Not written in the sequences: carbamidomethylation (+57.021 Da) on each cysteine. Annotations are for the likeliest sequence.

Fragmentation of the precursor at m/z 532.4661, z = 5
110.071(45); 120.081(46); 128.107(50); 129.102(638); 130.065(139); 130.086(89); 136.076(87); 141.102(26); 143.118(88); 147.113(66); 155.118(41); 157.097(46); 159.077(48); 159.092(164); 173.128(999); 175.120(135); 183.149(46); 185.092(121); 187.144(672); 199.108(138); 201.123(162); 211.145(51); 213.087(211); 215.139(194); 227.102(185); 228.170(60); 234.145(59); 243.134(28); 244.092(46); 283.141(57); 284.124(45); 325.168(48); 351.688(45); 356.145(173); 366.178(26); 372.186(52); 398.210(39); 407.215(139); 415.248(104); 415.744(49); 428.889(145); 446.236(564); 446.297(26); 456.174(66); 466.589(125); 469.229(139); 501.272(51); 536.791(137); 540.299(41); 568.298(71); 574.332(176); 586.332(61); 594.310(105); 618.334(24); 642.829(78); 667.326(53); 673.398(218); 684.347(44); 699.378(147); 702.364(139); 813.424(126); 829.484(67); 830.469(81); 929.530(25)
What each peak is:
159.092 → Imm-W
175.120 → y1
187.144 → a2
215.139 → b2
244.092 → int. DAG
284.124 → int. PDA
415.248 → y8^2+
428.889 → y13^3+
446.236 → y4
456.174 → int. PDAGD
501.272 → y10^2+
536.791 → y11^2+
574.332 → y5
594.310 → y12^2+
642.829 → y13^2+
673.398 → y6
684.347 → y14-18^2+
829.484 → y8
What it could be:
#1 TLEDNSEKWAVTPDAGDGVVKPSSR (fairly high)
Molecular formula: C113H180N32O42
Monoisotopic mass: 2657.2933 Da
Precursor error: +0.3 ppm
Explained intensity: 37%
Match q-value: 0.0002

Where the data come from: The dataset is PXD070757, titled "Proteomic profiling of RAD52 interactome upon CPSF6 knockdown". Taxonomy: Homo sapiens. Recorded for this sample: strain: HEK293T; material: cells; genotype: control shRNA; treatment: RAD52-FLAG bait; extract: anti-FLAG immunoprecipitation. The proteins had been digested by trypsin. Fragmentation by HCD; spectra measured on Q Exactive.